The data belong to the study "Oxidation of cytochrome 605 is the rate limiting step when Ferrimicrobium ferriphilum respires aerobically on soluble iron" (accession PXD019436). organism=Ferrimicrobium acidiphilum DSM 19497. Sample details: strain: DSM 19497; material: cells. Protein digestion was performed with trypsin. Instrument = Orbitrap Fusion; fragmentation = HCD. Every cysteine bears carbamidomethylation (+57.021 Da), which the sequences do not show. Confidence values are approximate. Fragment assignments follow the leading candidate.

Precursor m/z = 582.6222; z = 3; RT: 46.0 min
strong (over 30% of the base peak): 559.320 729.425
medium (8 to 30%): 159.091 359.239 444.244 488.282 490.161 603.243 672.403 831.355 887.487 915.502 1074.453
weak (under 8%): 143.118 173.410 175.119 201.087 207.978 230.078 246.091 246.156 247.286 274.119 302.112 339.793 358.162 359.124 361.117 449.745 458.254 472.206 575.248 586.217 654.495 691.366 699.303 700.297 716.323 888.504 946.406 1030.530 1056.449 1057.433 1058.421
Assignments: {"159.091": "imm. W", "175.119": "y1", "201.087": "int(AE)", "230.078": "int(ND)", "246.091": "b2", "246.156": "y2", "274.119": "int(DW-CO)", "302.112": "int(DW)", "358.162": "int(DEI)", "359.239": "y3", "361.117": "b3", "449.745": "y8-NH3++", "458.254": "y8++", "472.206": "int(NDEI)", "488.282": "y4", "490.161": "b4", "559.320": "y5", "575.248": "a5", "586.217": "b5-NH3", "603.243": "b5", "672.403": "y6", "699.303": "b6-NH3", "716.323": "b6", "729.425": "y7", "831.355": "b7", "915.502": "y8", "1030.530": "y9", "1056.449": "b9-H2O", "1057.433": "b9-NH3", "1074.453": "b9"}
Ranking:
- MNDEILDWGIAELAR - 0.99
Formula: C76H120N20O25S
Precursor mass error: -0.4 ppm
Share of listed intensity explained: 87%
Bond coverage: 13 of 14
From protein: Glutamyl-tRNA(Gln) amidotransferase subunit A (gatA1, A0A0D8FW34)
Protein positions: 1-15
Measured neutral mass: 1744.845 Da
Stretches of unproven order: M1-N2